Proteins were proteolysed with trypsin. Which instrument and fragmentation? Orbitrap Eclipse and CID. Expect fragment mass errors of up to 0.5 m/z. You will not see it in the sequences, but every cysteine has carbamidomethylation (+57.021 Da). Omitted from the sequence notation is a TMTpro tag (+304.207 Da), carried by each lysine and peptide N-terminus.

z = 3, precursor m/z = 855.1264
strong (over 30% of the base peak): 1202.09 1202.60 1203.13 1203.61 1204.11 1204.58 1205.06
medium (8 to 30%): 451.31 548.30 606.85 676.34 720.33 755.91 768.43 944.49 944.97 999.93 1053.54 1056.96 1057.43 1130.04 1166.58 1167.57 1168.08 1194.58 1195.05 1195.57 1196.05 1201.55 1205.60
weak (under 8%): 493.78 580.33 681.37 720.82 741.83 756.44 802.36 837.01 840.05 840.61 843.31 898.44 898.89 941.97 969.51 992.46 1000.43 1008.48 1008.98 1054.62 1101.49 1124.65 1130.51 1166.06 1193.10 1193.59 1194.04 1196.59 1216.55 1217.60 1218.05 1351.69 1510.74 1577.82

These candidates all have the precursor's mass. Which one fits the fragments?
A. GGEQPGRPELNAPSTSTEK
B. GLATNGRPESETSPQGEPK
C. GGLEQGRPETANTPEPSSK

The answer is A. The b and y ion matches total 22 for A, 5 for B and 4 for C.

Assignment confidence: 99%
Fragment ions:
451.31 → y1+
493.78 → b7++
548.30 → b3+
580.33 → y2+
606.85 → b9++
676.34 → b4+ or y10++
681.37 → y3+
720.33 → b11++
755.91 → b12++
768.43 → y4+
898.44 → b15++
941.97 → b16++
944.49 → y15++
969.51 → b7-NH3+
992.46 → b17++
1008.48 → y16++
1053.54 → y7+
1054.62 → y7+ iso1
1056.96 → b18++
1101.49 → y18++
1124.65 → y8+
1194.58 → b9-H2O+
1195.57 → b9-NH3+
1351.69 → y10+
1510.74 → b12+
1577.82 → y12+